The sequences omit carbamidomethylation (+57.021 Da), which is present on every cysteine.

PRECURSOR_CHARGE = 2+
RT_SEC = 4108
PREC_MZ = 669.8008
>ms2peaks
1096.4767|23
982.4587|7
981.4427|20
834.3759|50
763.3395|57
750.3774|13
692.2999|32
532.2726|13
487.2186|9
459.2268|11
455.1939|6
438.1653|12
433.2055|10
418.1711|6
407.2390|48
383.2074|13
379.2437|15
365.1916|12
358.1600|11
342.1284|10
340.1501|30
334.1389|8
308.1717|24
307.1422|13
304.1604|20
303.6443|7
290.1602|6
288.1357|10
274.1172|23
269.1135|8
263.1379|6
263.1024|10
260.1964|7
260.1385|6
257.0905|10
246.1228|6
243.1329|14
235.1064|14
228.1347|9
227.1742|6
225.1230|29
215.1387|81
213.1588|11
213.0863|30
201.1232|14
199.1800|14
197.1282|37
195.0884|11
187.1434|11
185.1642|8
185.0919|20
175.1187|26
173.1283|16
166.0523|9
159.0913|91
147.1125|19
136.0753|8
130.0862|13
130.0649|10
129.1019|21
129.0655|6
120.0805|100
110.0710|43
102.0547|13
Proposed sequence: ELDFAACVEER (near certain, 99%)
Modified residues: only the fixed ones
Chemical formula: C56H87N15O21S
Calculated mass: 1337.5922 Da
Error: -3.8 ppm
Share of listed intensity explained: 45%
Cleavages seen: 9 of 10
Species: Homo sapiens
Observed mass: 1337.587 Da
Order not shown by the fragments: E1-L2
Ion assignments:
  102.05 a1
  120.08 immonium F
  175.12 y1
  215.14 a2
  225.12 b2-H2O
  235.11 int. DF-CO
  243.13 b2
  263.10 int. DF
  304.16 y2
  334.14 int. DFA
  340.15 b3-H2O
  358.16 b3
  433.21 y3
  487.22 b4-H2O
  532.27 y4
  692.30 y5
  763.34 y6
  834.38 y7
  981.44 y8
  1096.48 y9

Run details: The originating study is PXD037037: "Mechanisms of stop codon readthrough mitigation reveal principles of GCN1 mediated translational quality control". Species listed for the study: Caenorhabditis elegans and Homo sapiens. Cleavage enzyme: trypsin. Spectra were acquired by HCD fragmentation; the instrument was Q Exactive HF.